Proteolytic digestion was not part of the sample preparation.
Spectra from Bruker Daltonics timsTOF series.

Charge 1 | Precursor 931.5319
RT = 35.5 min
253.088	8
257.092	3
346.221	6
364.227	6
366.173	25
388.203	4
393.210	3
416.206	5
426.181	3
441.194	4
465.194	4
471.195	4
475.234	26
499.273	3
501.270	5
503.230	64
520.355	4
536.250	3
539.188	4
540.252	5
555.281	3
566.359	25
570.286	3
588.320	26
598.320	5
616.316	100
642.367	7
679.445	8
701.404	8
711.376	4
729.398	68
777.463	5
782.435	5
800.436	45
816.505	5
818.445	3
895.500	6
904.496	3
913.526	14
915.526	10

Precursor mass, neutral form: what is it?
930.525 Da, i.e. (m/z − 1.00728) × 1.

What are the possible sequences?
DHIHIIAL
Est. probability: 99%
Other contenders: none close

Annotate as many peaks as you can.
b2 = 253.088 | internal-IHI = 364.227 | b3 = 366.173 | internal-HIH = 388.203 | a4 = 475.234 | b4 = 503.230 | y5 = 566.359 | a5 = 588.320 | b5 = 616.316 | y6 = 679.445 | a6 = 701.404 | b6-H2O = 711.376 | b6 = 729.398 | b7-H2O = 782.435 | b7 = 800.436 | y7 = 816.505 | precursor-H2O = 913.526

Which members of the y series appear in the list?
y5, y6 and y7.

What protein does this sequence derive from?
Ubiquitin thioesterase OTUB1 (OTUB1, Q96FW1), residues 216 to 223.

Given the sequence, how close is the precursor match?
The calculated m/z is 931.5360, so the error is -4.4 ppm.

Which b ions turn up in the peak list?
b2, b3, b4, b5, b6 and b7.